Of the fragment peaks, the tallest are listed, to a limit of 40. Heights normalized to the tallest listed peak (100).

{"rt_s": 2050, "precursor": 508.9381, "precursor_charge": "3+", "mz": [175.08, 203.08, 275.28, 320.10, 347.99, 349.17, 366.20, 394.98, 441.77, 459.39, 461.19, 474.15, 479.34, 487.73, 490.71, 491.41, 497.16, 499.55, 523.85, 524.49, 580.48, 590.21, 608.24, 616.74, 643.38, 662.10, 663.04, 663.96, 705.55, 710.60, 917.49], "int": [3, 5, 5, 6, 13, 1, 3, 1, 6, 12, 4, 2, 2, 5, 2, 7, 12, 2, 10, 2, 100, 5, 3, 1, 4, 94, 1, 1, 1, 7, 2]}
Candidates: {"DSYLEPGFLLDKK": "confident, 99%"}
Modified residues: none
Chemical formula: C71H109N15O22
Precursor error: +3.5 ppm
Intensity explained: 79%
Taxon: Trypanosoma brucei
Precursor neutral mass: 1523.792 Da
Residues whose order the peaks leave open: D1-S2, P6-D11
Ions assigned:
  275.28 y2
  917.49 y8
  459.39 y8²⁺
  523.85 y9²⁺
  580.48 y10²⁺
  662.10 y11²⁺
  441.77 y11³⁺
  203.08 b2
  366.20 b3
  479.34 b4
  608.24 b5
  461.19 b4-H2O
  590.21 b5-H2O
  175.08 a2

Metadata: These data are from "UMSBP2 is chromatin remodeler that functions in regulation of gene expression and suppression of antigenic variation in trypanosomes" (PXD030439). The sample under study is from Trypanosoma brucei. Conditions of this sample: material: cell lysate; treatment: affinity pull-down with TbUMSBP2 bait; extract: high-salt eluate, SDS-PAGE gel band, tryptic digest. Peptides were generated by digestion with trypsin. The peptide ions were fragmented by CID; the mass spectrometer was LTQ Orbitrap. Fragment tolerance: 0.5 m/z.